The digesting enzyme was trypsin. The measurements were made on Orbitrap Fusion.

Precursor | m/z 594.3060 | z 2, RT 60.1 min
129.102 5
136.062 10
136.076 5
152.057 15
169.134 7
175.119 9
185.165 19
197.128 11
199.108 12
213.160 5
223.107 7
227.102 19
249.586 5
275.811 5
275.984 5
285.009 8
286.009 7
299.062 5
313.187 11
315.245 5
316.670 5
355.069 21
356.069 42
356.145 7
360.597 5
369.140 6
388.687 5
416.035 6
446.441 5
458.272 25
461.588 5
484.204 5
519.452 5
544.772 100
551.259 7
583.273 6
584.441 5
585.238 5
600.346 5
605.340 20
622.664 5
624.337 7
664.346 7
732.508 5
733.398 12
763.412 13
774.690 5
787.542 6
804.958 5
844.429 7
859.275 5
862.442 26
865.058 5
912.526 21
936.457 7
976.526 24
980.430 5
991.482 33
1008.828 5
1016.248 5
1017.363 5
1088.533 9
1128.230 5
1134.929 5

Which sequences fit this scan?
VPEEQFPSVR 99%

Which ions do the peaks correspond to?
mz,ion
169.134,a2
175.119,y1
197.128,b2
356.145,internal PEE
458.272,y4
484.204,internal PEEQ
544.772,y9++
583.273,b5
605.340,y5
733.398,y6
844.429,y7-H2O
862.442,y7
991.482,y8
1088.533,y9

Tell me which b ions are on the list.
b2 and b5.

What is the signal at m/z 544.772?
The identity of the m/z 544.772 peak is y9++: the last 9 residues (PEEQFPSVR), charge 2+.

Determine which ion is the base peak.
m/z 544.772 = y9++; the last 9 residues (PEEQFPSVR), charge 2+.

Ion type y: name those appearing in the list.
y1, y4, y5, y6, y7, y8 and y9.